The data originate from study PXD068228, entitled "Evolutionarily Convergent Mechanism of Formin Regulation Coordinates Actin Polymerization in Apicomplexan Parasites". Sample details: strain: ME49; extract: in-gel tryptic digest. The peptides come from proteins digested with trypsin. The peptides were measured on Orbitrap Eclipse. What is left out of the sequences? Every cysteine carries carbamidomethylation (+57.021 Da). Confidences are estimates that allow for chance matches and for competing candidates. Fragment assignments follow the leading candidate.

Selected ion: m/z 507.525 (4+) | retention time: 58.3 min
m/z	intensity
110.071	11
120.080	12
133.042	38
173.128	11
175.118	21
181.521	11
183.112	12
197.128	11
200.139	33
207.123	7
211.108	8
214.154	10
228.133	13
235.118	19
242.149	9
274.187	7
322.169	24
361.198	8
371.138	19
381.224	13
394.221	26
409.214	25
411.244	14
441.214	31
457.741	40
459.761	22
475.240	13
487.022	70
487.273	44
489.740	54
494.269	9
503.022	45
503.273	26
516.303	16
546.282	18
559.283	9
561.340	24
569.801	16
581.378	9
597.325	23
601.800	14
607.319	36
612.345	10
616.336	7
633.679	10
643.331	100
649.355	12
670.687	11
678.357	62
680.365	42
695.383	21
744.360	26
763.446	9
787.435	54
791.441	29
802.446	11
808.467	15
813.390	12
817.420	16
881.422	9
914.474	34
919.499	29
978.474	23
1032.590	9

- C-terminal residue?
  Arginine, i.e. R.

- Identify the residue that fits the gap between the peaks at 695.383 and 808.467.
  For a gap of 113.084, the match is leucine or isoleucine (L/I), with residue mass 113.084.

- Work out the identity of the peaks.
  175.118 y1 +R, 274.187 y2 +V, 411.244 y3 +H, 597.325 y4 +W, 744.360 y5 +M[+15.9949], 881.422 y6 +H, 441.214 y6^2, 978.474 y7 +P, 489.740 y7^2, 546.282 y8^2 +L, 633.679 y15^3, 242.149 b2 +QL, 695.383 b6, 808.467 b7 +L, 394.221 y3-NH3, 680.365 y5-CH4SO, 817.420 y6-CH4SO, 409.214 y6-CH4SO^2, 914.474 y7-CH4SO, 457.741 y7-CH4SO^2, 601.800 y9-NH3^2, 381.224 b3-NH3, 607.319 b5-NH3, 678.357 b6-NH3, 791.441 b7-NH3, 919.499 b8-NH3, 459.761 b8-H2O^2, 1032.590 b9-NH3, 516.303 b9-H2O^2, 214.154 a2, 503.022 parent-H2O^4, 503.273 parent-NH3^4, 207.123 int(PH-CO), 235.118 int(PH), 110.071 imm(H)

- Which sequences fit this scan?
  QLRPEALQLPHM[+15.9949]WHVR (very high)

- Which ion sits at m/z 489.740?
  For m/z 489.740, the assignment is y7^2: the last 7 residues (PHMWHVR), charge 2+.